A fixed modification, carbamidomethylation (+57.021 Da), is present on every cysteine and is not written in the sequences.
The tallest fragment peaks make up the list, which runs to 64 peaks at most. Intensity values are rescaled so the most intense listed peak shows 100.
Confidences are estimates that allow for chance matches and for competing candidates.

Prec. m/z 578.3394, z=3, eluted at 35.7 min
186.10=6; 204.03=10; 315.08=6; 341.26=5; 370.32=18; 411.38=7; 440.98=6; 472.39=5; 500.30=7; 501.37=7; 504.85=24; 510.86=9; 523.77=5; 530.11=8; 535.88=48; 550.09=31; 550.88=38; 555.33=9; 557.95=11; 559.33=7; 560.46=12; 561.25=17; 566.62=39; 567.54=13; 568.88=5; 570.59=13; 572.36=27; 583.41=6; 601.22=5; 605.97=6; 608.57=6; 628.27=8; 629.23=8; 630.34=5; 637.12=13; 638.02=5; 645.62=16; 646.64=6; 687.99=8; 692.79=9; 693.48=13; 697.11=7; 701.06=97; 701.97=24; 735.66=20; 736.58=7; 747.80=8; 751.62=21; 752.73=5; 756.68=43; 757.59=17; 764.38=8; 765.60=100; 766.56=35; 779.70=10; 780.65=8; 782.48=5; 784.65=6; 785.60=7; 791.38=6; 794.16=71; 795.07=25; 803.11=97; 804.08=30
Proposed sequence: AIRIERVIYTGKEGK
Confidence: near certain, 99%
Could also be: none close
Modifications: none
Theoretical neutral mass: 1731.9996 Da
Precursor mass error: -1.8 ppm
Share of listed intensity explained: 38%
Cleavages seen: 10 of 14
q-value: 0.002
Protein match: Methylcytosine dioxygenase TET2 (TET2, Q6N021)
Protein's organism: Homo sapiens
Neutral mass: 1731.996 Da
Order not fixed by the main ion series: A1-R3, I4-E5, V7-I8
Peak annotations: y2-H2O+ = 186.10 | y2+ = 204.03 | y3-H2O+ = 315.08 | b3+ = 341.26 | b6++ = 370.32 | y5-H2O+ = 500.30 | b9++ = 557.95 | precursor-H2O+++ = 572.36 | b5+ = 583.41 | b10++ = 608.57 | b11++ = 637.12 | y12++ = 697.11 | b12++ = 701.06 | b13-H2O++ = 756.68 | b13++ = 765.60 | y7+ = 782.48 | b14++ = 794.16

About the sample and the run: Digestion enzyme: trypsin. These are CID spectra acquired on LTQ Orbitrap Elite. Fragments were measured at unit resolution, so match them within 0.5 m/z.